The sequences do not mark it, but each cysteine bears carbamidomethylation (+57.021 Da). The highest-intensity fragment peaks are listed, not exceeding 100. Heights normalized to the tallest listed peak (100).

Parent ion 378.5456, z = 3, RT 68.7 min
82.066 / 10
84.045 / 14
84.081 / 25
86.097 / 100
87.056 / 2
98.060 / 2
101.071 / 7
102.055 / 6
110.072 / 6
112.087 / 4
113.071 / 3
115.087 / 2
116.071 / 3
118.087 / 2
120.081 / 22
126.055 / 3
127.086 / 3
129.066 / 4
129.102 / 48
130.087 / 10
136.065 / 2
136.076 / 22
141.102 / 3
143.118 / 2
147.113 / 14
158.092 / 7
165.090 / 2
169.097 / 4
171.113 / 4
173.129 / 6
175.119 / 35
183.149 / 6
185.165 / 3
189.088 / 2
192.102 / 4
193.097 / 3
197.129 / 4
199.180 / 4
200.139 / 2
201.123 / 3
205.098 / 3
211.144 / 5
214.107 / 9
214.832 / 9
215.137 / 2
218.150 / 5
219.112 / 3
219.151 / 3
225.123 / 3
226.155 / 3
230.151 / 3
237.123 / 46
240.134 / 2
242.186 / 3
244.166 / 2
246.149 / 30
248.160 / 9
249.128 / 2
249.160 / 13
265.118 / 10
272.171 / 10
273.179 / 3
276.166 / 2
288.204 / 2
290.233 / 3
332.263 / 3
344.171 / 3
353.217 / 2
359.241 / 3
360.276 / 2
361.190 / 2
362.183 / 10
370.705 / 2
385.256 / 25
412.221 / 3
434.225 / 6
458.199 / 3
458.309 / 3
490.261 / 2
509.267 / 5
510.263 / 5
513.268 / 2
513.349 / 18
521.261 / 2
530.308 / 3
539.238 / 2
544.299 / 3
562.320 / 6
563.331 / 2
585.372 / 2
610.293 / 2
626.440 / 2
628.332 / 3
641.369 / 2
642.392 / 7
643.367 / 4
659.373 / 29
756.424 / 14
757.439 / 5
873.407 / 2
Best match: TYIPPKGETK, 99%
Elemental formula: C52H84N12O16
Calculated mass: 1132.6128 Da
Share of listed intensity explained: 48%
Bonds covered: 7 of 9
Order taken from the database: T1-Y2, G7-E8
Peak annotations:
imm E-H2O 84.045
imm K-NH3 84.081
imm L/I 86.097
imm E 102.055
y2-NH3 2+ 116.071
y1-H2O 129.102
y1-NH3 130.087
imm Y 136.076
y1 147.113
y2-H2O 230.151
a2 237.123
y2 248.160
b2 265.118
b7-NH3 2+ 370.705
int. PKGE 412.221
y4 434.225
int. PKGET 513.268
y5 562.320
y6-H2O 641.369
y6 659.373
y7 756.424

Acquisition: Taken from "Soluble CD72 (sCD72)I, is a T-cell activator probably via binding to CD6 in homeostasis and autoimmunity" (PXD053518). In terms of species, the sample is from Homo sapiens. Recorded for this sample: material: activated CD4+ T cells; clinical group: healthy; extract: anti-V5 immunoprecipitation, in-gel tryptic digest. The proteins were cleaved with trypsin. Spectra were recorded on Q Exactive HF using HCD fragmentation.